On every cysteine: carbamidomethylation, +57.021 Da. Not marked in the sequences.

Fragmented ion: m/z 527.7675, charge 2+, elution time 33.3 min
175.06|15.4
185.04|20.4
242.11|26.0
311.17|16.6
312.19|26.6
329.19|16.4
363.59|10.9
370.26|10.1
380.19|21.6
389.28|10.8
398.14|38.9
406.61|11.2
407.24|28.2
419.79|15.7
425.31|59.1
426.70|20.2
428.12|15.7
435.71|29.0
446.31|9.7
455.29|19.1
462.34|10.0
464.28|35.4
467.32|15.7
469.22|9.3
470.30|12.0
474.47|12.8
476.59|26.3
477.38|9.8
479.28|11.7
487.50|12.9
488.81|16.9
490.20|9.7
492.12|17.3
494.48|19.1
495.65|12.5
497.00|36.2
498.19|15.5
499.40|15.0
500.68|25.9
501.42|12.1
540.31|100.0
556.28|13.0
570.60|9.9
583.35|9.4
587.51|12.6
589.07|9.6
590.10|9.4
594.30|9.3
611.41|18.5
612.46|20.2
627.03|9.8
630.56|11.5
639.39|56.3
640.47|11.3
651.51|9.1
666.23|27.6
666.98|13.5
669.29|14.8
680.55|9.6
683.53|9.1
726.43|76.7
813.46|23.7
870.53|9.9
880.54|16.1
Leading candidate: (fo)-VGGSSVDLHR
Estimated probability: 90%
Competing matches: -
PTMs: formylation on the N-terminus; Elemental formula: C43H71N15O16; Matched intensity: 47%; Residues the ladder does not order: none
Assigned peaks: 175.06 = y1 | 185.04 = b2 | 242.11 = b3 | 311.17 = b4-H2O | 312.19 = y2 | 329.19 = b4 | 398.14 = b5-H2O | 407.24 = y3-H2O or y7 2+ | 425.31 = y3 | 435.71 = y8 2+ | 464.28 = y9 2+ | 540.31 = y4 | 639.39 = y5 | 640.47 = y5 isotope | 726.43 = y6 | 813.46 = y7 | 870.53 = y8

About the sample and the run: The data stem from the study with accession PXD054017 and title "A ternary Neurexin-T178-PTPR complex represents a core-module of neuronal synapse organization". The study's record names Mus musculus and Rattus norvegicus. Sample conditions: material: brain membrane fraction; treatment: affinity purification with anti-RTN4R; method: Orbitrap Elite, CID top10. The protein sample was treated with trypsin for digestion. Fragments were measured at unit resolution, so match them within 0.5 m/z.